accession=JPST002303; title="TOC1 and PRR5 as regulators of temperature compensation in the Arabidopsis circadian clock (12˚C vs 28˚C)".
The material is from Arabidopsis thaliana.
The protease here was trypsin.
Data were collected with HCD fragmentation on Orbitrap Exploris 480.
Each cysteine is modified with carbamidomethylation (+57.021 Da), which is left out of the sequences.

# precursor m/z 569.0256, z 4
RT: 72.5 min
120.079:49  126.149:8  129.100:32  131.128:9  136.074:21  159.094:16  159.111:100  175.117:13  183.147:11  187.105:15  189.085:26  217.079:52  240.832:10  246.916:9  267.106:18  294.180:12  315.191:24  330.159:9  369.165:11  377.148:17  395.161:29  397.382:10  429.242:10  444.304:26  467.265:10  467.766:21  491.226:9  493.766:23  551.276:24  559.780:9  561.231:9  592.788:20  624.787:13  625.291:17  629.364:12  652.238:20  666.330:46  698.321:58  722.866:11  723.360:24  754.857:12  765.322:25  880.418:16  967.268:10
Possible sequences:
- EHQPCIIFM[Oxidation]DEIDAIGGRR, probability 90%
Elemental formula: C96H153N29O31S2
Error: +0.2 ppm
Bonds covered: 11 of 18
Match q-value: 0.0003
Measured neutral mass: 2272.073 Da
Marked peaks: 120.08 is imm. F | 175.12 is y1 | 267.11 is b2 | 315.19 is y6^2 | 377.15 is b3-H2O | 395.16 is b3 | 429.24 is y8^2 | 493.77 is y9^2 | 551.28 is y10^2 | 624.79 is y11^2 | 625.29 is y11^2+i | 629.36 is y6 | 652.24 is b5 | 666.33 is y12-CH4SO^2 | 698.32 is y12^2 | 722.87 is y13-CH4SO^2 | 754.86 is y13^2 | 765.32 is b6